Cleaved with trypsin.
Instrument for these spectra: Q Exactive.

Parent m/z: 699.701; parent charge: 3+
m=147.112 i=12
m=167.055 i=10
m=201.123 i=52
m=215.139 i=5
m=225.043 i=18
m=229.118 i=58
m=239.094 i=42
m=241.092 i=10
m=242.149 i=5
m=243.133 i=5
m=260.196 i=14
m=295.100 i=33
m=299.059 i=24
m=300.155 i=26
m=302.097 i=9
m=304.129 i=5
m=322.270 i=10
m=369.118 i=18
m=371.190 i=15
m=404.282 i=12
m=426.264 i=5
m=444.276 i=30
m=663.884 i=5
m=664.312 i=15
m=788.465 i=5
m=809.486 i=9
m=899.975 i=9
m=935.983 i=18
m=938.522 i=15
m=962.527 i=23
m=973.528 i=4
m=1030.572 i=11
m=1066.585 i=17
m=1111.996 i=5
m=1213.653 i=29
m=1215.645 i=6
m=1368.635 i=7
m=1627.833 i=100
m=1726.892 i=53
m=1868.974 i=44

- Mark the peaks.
  y1+: 147.112
y2+: 260.196
y7+: 809.486
y8+: 938.522
y9+: 1066.585
y10+: 1213.653
y14+: 1627.833
y15+: 1726.892
y17+: 1868.974
b2+: 229.118
b3+: 300.155
b4+: 371.190
a2+: 201.123
int. AAV: 242.149
int. GED: 302.097

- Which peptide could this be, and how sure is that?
  VEAAVGEDLFQEAHEVILK, firm, 99%

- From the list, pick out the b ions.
  b2, b3 and b4.

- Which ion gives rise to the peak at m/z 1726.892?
  The ion y15+ gives the peak at m/z 1726.892; it corresponds to the last 15 residues (VGEDLFQEAHEVILK), charge 1+.

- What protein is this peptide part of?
  Glutathione S-transferase theta-1 (GSTT1, P30711), residues 198 to 216.

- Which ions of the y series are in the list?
  y1, y2, y7, y8, y9, y10, y14, y15 and y17.